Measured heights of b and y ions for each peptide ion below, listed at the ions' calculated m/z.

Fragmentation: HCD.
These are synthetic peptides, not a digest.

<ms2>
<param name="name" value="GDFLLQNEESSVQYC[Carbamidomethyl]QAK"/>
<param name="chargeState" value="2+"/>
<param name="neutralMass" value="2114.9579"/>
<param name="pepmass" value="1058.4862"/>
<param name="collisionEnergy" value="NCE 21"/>
<mz>147.113 218.150 320.124 346.208 433.208 506.239 546.292 669.302 674.351 785.844 788.394 797.361 842.386 896.429 898.928 917.436 972.462 983.461 1046.479 1070.494 1133.511 1199.536 1220.543 1319.611 1328.579 1442.622 1447.670 1570.680 1610.733 1683.764 1969.860</mz>
<intensity>0.120 0.270 0.340 0.240 0.660 0.740 0.700 0.600 0.300 0.110 0.210 1.000 0.260 0.230 0.100 0.230 0.150 0.420 0.160 0.660 0.200 0.760 0.070 0.150 0.450 0.810 0.120 0.680 0.120 0.220 0.070</intensity>
<assignment>"y(1)" "y(2)" "b(3)" "y(3)" "b(4)" "y(4)" "b(5)" "y(5)" "b(6)" "y(13)++" "b(7)" "y(6)" "y(14)++" "y(7)" "y(15)++" "b(8)" "y(16)++" "y(8)" "b(9)" "y(9)" "b(10)" "y(10)" "b(11)" "b(12)" "y(11)" "y(12)" "b(13)" "y(13)" "b(14)" "y(14)" "b(17)"</assignment>
</ms2>

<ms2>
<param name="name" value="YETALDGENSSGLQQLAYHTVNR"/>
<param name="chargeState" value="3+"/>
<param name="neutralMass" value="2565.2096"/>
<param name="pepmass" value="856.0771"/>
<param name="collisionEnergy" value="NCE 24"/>
<mz>293.113 394.161 465.198 787.408 789.400 844.429 860.437 908.950 937.461 994.975 1051.517 1087.035 1137.559</mz>
<intensity>0.455 0.182 0.091 0.091 0.091 0.273 0.091 0.091 0.636 1.000 0.636 0.182 0.545</intensity>
<assignment>"b(2)" "b(3)" "b(4)" "y(14)++" "y(6)" "y(15)++" "y(7)" "y(16)++" "y(17)++" "y(18)++" "y(19)++" "y(20)++" "y(21)++"</assignment>
</ms2>

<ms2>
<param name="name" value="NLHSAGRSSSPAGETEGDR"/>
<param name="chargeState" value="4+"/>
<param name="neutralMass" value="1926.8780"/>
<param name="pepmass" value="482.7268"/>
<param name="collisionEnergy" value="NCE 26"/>
<mz>175.119 228.134 289.132 290.146 347.167 365.193 365.516 389.195 408.202 451.216 455.728 469.215 476.210 484.899 499.244 521.905 523.262 547.771 567.591 577.258 583.289 605.286 611.800 676.321 706.300 726.845 763.322 834.359 997.481</mz>
<intensity>0.130 0.040 0.210 0.030 0.740 0.120 0.030 0.020 0.040 0.020 0.040 0.030 0.590 0.070 1.000 0.050 0.020 0.050 0.010 0.740 0.650 0.020 0.690 0.570 0.070 0.060 0.200 0.020 0.060</intensity>
<assignment>"y(1)" "b(2)" "y(5)++" "y(2)" "y(3)" "b(3)" "b(11)+++" "b(12)+++" "b(13)+++" "b(14)+++" "b(9)++" "y(14)+++" "y(4)" "b(15)+++" "b(10)++" "y(16)+++" "b(5)" "b(11)++" "y(17)+++" "y(5)" "b(12)++" "y(18)+++" "b(13)++" "b(14)++" "y(6)" "b(15)++" "y(7)" "y(8)" "b(10)"</assignment>
</ms2>

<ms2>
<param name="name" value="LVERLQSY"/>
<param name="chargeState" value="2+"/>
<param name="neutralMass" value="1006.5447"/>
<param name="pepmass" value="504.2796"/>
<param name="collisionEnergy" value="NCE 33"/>
<mz>182.081 213.160 269.113 370.227 498.303 510.256 611.388 666.357 739.446 795.400 826.478 894.468</mz>
<intensity>0.290 0.140 0.210 0.010 0.100 0.010 0.070 0.100 0.300 1.000 0.110 0.370</intensity>
<assignment>"y(1)" "b(2)" "y(2)" "b(6)++" "b(4)" "y(4)" "b(5)" "y(5)" "b(6)" "y(6)" "b(7)" "y(7)"</assignment>
</ms2>

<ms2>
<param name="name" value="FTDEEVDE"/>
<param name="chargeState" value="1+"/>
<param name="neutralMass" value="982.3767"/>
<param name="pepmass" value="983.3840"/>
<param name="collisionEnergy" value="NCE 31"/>
<mz>148.060 249.123 263.087 364.150 493.193 622.235 721.304</mz>
<intensity>0.206 0.574 0.515 1.000 1.000 1.000 0.206</intensity>
<assignment>"y(1)" "b(2)" "y(2)" "b(3)" "b(4)" "b(5)" "b(6)"</assignment>
</ms2>

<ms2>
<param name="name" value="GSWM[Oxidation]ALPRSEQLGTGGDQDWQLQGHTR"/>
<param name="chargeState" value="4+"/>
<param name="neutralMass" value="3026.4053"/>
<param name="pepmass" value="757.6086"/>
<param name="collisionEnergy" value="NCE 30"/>
<mz>145.061 175.119 276.167 331.140 356.198 413.226 470.247 478.175 513.267 549.213 566.266 598.306 634.810 662.297 711.390 720.834 749.345 789.379 799.869 828.380 839.448 850.753 884.922 899.765 915.451 1025.528 1140.554 1268.613</mz>
<intensity>0.030 0.400 0.170 0.150 0.090 0.160 0.740 0.040 0.140 0.040 0.030 0.920 0.040 0.050 1.000 0.030 0.190 0.140 0.050 0.230 0.560 0.090 0.040 0.050 0.040 0.370 0.250 0.090</intensity>
<assignment>"b(2)" "y(1)" "y(2)" "b(3)" "y(6)++" "y(3)" "y(4)" "b(4)" "y(8)++" "b(5)" "b(10)++" "y(5)" "y(10)++" "b(6)" "y(6)" "y(12)++" "y(13)++" "y(21)+++" "y(14)++" "y(15)++" "y(7)" "y(23)+++" "y(16)++" "y(24)+++" "b(8)" "y(8)" "y(9)" "y(10)"</assignment>
</ms2>

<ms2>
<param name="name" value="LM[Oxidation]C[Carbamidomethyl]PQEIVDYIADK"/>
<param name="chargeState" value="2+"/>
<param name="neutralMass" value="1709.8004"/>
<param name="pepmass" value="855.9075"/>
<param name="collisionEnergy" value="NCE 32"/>
<mz>147.113 261.127 262.140 333.177 421.157 446.261 597.306 609.324 645.832 724.351 725.848 775.311 799.365 823.420 888.395 936.504 1065.546 1102.491 1193.605 1265.554 1290.658 1450.688</mz>
<intensity>0.160 1.000 0.290 0.540 0.490 0.220 0.020 0.440 0.300 0.400 0.390 0.080 0.020 0.450 0.040 0.320 0.280 0.020 0.090 0.010 0.870 0.350</intensity>
<assignment>"y(1)" "b(2)" "y(2)" "y(3)" "b(3)" "y(4)" "y(10)++" "y(5)" "y(11)++" "y(6)" "y(12)++" "b(6)" "y(13)++" "y(7)" "b(7)" "y(8)" "y(9)" "b(9)" "y(10)" "b(10)" "y(11)" "y(12)"</assignment>
</ms2>

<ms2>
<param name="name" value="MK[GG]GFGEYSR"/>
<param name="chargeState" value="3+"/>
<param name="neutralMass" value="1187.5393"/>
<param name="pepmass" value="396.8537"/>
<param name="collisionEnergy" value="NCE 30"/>
<mz>175.119 187.596 213.111 262.151 374.186 408.188 425.214 431.207 529.257 554.257 578.276 611.278 635.297 758.347 764.340 815.368</mz>
<intensity>0.400 0.010 0.090 0.530 0.070 0.060 1.000 0.070 0.020 0.180 0.060 0.490 0.090 0.050 0.030 0.150</intensity>
<assignment>"y(1)" "b(2)++" "y(3)++" "y(2)" "b(2)" "y(7)++" "y(3)" "b(3)" "y(8)++" "y(4)" "b(4)" "y(5)" "b(5)" "y(6)" "b(6)" "y(7)"</assignment>
</ms2>

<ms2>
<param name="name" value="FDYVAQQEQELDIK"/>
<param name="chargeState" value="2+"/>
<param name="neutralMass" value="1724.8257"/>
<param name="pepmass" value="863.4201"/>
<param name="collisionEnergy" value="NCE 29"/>
<mz>147.113 260.197 263.103 375.224 426.166 488.308 525.234 596.271 617.350 724.330 732.372 745.409 852.389 874.452 1002.510 1130.569 1201.606 1300.674 1463.738</mz>
<intensity>0.180 0.260 0.520 0.210 0.810 0.140 0.110 0.070 0.150 0.030 0.020 0.140 0.020 0.230 0.290 0.300 1.000 0.160 0.030</intensity>
<assignment>"y(1)" "y(2)" "b(2)" "y(3)" "b(3)" "y(4)" "b(4)" "b(5)" "y(5)" "b(6)" "y(12)++" "y(6)" "b(7)" "y(7)" "y(8)" "y(9)" "y(10)" "y(11)" "y(12)"</assignment>
</ms2>

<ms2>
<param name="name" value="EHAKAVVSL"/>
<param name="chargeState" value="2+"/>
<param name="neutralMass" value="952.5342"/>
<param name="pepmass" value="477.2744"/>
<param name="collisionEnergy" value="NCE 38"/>
<mz>110.071 132.102 219.134 267.109 338.146 466.241 537.278 636.346 687.440 735.415 822.447</mz>
<intensity>0.190 0.740 1.000 0.790 0.380 0.100 0.380 0.350 0.040 0.060 0.040</intensity>
<assignment>"Imm-H" "y(1)" "y(2)" "b(2)" "b(3)" "b(4)" "b(5)" "b(6)" "y(7)" "b(7)" "b(8)"</assignment>
</ms2>

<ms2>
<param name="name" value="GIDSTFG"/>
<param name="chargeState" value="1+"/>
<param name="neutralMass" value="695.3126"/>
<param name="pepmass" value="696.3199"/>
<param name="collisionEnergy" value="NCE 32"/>
<mz>171.113 223.108 286.140 324.155 373.172 474.219</mz>
<intensity>0.640 0.910 1.000 0.280 0.270 0.210</intensity>
<assignment>"b(2)" "y(2)" "b(3)" "y(3)" "b(4)" "b(5)"</assignment>
</ms2>